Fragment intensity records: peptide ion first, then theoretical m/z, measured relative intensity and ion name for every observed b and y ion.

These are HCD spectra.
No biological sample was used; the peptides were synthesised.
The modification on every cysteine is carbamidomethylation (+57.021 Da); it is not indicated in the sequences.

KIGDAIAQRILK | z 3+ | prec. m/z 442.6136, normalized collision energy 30
147.113	45	y1
187.144	6	y3 2+
242.186	11	b2
260.197	17	y2
299.208	3	b3
329.224	2	y5 2+
364.742	12	y6 2+
373.281	3	y3
399.229	5	b8 2+
414.235	9	b4
421.285	12	y7 2+
456.803	30	y8 2+
477.280	23	b9 2+
485.272	26	b5
514.317	9	y9 2+
529.382	9	y4
533.822	18	b10 2+
542.827	100	y10 2+
590.364	14	b11 2+
598.356	9	b6
599.369	68	y11 2+
657.441	23	y5
728.478	70	y6
797.452	3	b8
841.562	12	y7
912.599	5	y8
1027.626	2	y9
1084.647	5	y10

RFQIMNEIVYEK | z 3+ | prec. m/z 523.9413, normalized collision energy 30
147.113	29	y1
276.155	14	y2
432.235	52	b3
439.219	37	y3
460.226	16	b7 2+
538.287	68	y4
545.319	100	b4
651.371	28	y5
676.360	34	b5
780.414	6	y6
790.403	20	b6
894.457	41	y7
919.445	29	b7
1025.497	5	y8

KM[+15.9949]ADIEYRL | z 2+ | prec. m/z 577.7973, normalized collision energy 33
132.102	1	y1
276.138	7	b2
288.203	4	y2
451.266	41	y3
462.202	4	b4
512.250	3	b8 2+
575.286	2	b5
580.309	24	y4
693.393	45	y5
704.328	3	b6
808.420	33	y6
867.392	2	b7
879.457	100	y7
1026.492	39	y8

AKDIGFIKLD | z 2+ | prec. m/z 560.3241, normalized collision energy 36
134.045	2	y1
200.139	56	b2
247.129	30	y2
315.166	78	b3
375.224	100	y3
428.250	17	b4
485.272	4	b5
488.308	21	y4
493.805	3	b9 2+
524.805	10	y9 2+
632.340	23	b6
635.376	6	y5
692.398	25	y6
745.424	21	b7
805.482	12	y7
873.519	6	b8
920.509	25	y8